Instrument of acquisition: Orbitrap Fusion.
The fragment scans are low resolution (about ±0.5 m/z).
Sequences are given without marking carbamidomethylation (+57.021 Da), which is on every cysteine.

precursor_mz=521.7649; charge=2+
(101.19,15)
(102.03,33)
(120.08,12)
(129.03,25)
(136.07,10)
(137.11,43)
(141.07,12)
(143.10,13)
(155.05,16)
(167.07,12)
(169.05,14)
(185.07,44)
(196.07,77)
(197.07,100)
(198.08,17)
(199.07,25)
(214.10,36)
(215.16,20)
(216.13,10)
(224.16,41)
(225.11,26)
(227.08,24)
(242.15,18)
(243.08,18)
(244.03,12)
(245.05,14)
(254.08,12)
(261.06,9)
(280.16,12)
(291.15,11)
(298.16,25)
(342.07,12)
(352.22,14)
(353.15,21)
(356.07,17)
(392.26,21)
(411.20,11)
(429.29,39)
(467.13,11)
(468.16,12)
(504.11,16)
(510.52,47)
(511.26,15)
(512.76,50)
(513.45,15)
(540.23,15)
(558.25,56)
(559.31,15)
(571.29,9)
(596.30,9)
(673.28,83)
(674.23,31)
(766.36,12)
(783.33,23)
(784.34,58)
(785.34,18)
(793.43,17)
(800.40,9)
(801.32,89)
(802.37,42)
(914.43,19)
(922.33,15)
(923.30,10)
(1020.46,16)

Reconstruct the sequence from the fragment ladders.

Precursor record: m/z 521.7649 | charge 2+ | neutral mass 1041.515 Da.

With water plus a proton (19.018) as the starting point, the y ladder from the C-terminus reads:
y ion 185.07: +166.05 = a gap, left open
y ion 298.16: +113.09 = L/I
y ion 429.29: +131.13 = M
y ion 558.25: +128.96 = E
y ion 673.28: +115.03 = D
y ion 801.32: +128.04 = K/Q
y ion 914.43: +113.11 = L/I
Subtracting the last y ion from MH+: 128.09 = K/Q

From these steps alone: (K/Q)L(K/Q)DEML<166.05>. Leu and Ile weigh the same, so both are written L.

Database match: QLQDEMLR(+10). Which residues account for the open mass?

166.05 = R(+10) (calculated 166.109)
Its calculated mass is 1041.515 Da, and the precursor gives 1041.515.

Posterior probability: 0.99
Labelled peaks: 167.07 is y1-H2O, 185.07 is y1, 214.10 is a2, 224.16 is b2-H2O, 242.15 is b2, 280.16 is y2-H2O, 298.16 is y2, 352.22 is b3-H2O, 353.15 is b3-NH3, 411.20 is y3-H2O, 429.29 is y3, 467.13 is b4-H2O, 468.16 is b4-NH3, 512.76 is p-H2O++, 540.23 is y4-H2O, 558.25 is y4, 559.31 is y4 M+1, 596.30 is b5-H2O, 673.28 is y5, 674.23 is y5 M+1, 783.33 is y6-H2O, 784.34 is y6-NH3, 785.34 is y6-NH3 M+1, 801.32 is y6, 802.37 is y6 M+1, 914.43 is y7